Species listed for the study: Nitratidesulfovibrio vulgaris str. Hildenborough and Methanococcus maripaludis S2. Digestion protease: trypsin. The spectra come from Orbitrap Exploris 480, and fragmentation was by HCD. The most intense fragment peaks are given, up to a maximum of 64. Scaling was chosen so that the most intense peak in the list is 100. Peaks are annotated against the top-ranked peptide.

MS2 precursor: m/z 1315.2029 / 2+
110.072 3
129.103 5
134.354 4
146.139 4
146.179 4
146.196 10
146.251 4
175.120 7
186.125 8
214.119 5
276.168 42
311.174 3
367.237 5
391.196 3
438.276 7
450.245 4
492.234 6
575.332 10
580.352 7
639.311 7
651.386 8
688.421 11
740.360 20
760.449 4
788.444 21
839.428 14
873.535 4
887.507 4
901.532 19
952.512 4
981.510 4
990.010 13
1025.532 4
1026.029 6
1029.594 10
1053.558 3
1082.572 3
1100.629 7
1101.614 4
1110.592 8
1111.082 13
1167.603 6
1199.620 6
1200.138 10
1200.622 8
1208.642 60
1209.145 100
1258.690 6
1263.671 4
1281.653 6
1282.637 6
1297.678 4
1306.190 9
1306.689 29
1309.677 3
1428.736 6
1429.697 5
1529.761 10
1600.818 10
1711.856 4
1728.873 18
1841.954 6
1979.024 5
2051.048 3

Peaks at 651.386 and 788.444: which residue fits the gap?
Taking the difference yields 137.058, in agreement with histidine (H), residue mass 137.059.

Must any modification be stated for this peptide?
No, none to report.

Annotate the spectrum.
y22++ isotope: 1209.145
y22++: 1208.642
y2: 276.168
p-NH3++: 1306.689
b8: 788.444
y6: 740.360
b9: 901.532
y15: 1728.873
y7: 839.428
y17++: 990.010
b21-H2O++: 1111.082
y13: 1529.761
y22-NH3++: 1200.138
PVGLAH internal: 575.332
y14: 1600.818
b10: 1029.594
p-H2O++: 1306.190
b7: 651.386
y20++: 1110.592
a2: 186.125
PVGLA internal: 438.276
b11: 1100.629
y5: 639.311
b6: 580.352
y1: 175.120
y12: 1428.736
y16: 1841.954
y18++ isotope: 1026.029
y10: 1167.603
y11: 1281.653
y4: 492.234
y22-H2O++: 1199.620
PVGL internal: 367.237
b2: 214.119
y17: 1979.024
a8: 760.449
y8: 952.512
a9: 873.535
b5-NH3: 450.245
y17-NH3++: 981.510
y18++: 1025.532
y15-NH3: 1711.856
b3: 311.174
y9: 1053.558
immonium H: 110.072
y3: 391.196

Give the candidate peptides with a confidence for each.
NVPVGLAHIQATFNNTIVTFTDTR
Match probability: 0.99
Other contenders: n/a

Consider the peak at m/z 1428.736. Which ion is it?
The annotation at m/z 1428.736 is y12, which stands for the last 12 residues (FNNTIVTFTDTR), charge 1+.

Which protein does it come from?
Small ribosomal subunit protein uS11 (rpsK, Q72CF6, Nitratidesulfovibrio vulgaris), residues 15 to 38.